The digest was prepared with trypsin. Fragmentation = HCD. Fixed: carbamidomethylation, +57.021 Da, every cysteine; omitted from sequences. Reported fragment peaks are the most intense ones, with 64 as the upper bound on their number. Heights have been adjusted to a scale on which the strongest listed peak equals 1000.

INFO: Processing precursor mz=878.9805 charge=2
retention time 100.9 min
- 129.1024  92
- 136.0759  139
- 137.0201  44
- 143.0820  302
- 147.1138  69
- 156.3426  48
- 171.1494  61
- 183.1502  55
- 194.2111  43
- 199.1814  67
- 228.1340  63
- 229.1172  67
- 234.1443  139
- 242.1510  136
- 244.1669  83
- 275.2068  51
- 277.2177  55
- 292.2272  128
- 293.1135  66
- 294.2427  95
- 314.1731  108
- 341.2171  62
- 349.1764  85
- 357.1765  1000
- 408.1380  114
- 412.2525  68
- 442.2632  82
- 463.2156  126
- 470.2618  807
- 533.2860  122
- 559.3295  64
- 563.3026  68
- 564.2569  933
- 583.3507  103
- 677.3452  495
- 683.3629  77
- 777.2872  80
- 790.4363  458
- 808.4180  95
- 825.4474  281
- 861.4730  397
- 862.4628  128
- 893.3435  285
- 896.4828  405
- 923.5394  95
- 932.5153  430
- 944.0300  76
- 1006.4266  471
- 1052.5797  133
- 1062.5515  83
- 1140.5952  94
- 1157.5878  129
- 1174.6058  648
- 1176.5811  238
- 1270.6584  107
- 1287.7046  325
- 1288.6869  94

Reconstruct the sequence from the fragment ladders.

Precursor: m/z 878.9805; charge: 2+; neutral mass: 1755.946 Da.

Reading from the C-terminal end, the y series starts at water plus a proton (19.018):
y1 147.1138: +128.0960 = K
y2 234.1443: +87.0305 = S
y3 349.1764: +115.0321 = D
y4 463.2156: +114.0392 = N
y5 564.2569: +101.0413 = T
y6 677.3452: +113.0883 = L/I
y7 790.4363: +113.0911 = L/I
y8 861.4730: +71.0367 = A
y9 932.5153: +71.0423 = A
y11 1174.6058: +242.0905 = a gap, perhaps N + Q
y12 1287.7046: +113.0988 = L/I
Remainder from the last y ion to MH+: 469.25 = an unresolved gap

b ions: N-terminus first, starting mass one proton (1.007):
b ion 143.0820: +142.0747 = perhaps A + A
b ion 242.1510: +99.0690 = V
b ion 357.1765: +115.0255 = D
b ion 470.2618: +113.0853 = L/I
b ion 583.3507: +113.0889 = L/I
b ion 825.4474: +242.0967 = a gap, perhaps N + Q
b ion 896.4828: +71.0354 = A

So far the sequence reads [142.0747 Da]VDLL[242.0967 Da]AALLTNDSK, with masses in place of the unread parts. Read L as L or I.

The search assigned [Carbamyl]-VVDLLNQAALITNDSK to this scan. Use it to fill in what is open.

The gap of 142.0747 is [Carbamyl]-V, calculated 142.074.
The gap of 242.0967 is NQ, calculated 242.102.
The peptide's calculated mass is 1755.937 Da.

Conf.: 0.99
Matched peaks: 147.11 y1; 234.14 y2; 349.18 y3; 463.22 y4; 564.26 y5; 677.35 y6; 790.44 y7; 861.47 y8; 932.52 y9; 1174.61 y11; 1287.70 y12; 143.08 b1; 242.15 b2; 357.18 b3; 470.26 b4; 583.35 b5; 825.45 b7; 896.48 b8; 129.10 y1-H2O; 1157.59 y11-NH3; 1270.66 y12-NH3; 808.42 b7-NH3; 228.13 int(LN); 229.12 int(DL); 341.22 int(LLN)